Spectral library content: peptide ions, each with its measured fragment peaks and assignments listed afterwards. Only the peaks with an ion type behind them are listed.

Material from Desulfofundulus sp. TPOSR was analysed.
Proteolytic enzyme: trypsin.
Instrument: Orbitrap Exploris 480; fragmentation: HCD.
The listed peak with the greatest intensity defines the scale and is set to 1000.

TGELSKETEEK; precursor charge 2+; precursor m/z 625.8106
peak 102.056 I=166 = immonium E
peak 129.103 I=210 = y1-H2O
peak 130.087 I=132 = y1-NH3
peak 131.082 I=92 = a2
peak 147.113 I=253 = y1
peak 159.077 I=474 = b2
peak 187.073 I=59 = int. GE
peak 201.124 I=43 = int. LS
peak 258.146 I=250 = y2-H2O
peak 260.125 I=46 = a3
peak 276.157 I=345 = y2
peak 288.120 I=771 = b3
peak 300.158 I=45 = b6-NH3(2+)
peak 387.187 I=45 = y3-H2O
peak 401.206 I=117 = b4
peak 405.201 I=64 = y3
peak 425.713 I=58 = y7(2+)
peak 470.226 I=71 = b5-H2O
peak 482.256 I=263 = y8(2+)
peak 488.235 I=106 = b5
peak 506.247 I=124 = y4
peak 537.771 I=185 = y9-H2O(2+)
peak 546.777 I=195 = y9(2+)
peak 575.285 I=433 = y10(2+)
peak 616.339 I=62 = b6
peak 616.808 I=398 = precursor-H2O(2+)
peak 617.295 I=200 = precursor-NH3(2+)
peak 635.287 I=217 = y5
peak 745.379 I=146 = b7
peak 763.383 I=289 = y6
peak 832.413 I=75 = y7-H2O
peak 846.426 I=69 = b8
peak 850.420 I=1000 = y7
peak 945.505 I=66 = y8-H2O
peak 957.465 I=57 = b9-H2O
peak 963.504 I=435 = y8
peak 975.469 I=216 = b9
peak 1092.555 I=69 = y9
peak 1104.523 I=141 = b10
peak 1149.574 I=89 = y10
Certainty: near certain, 99%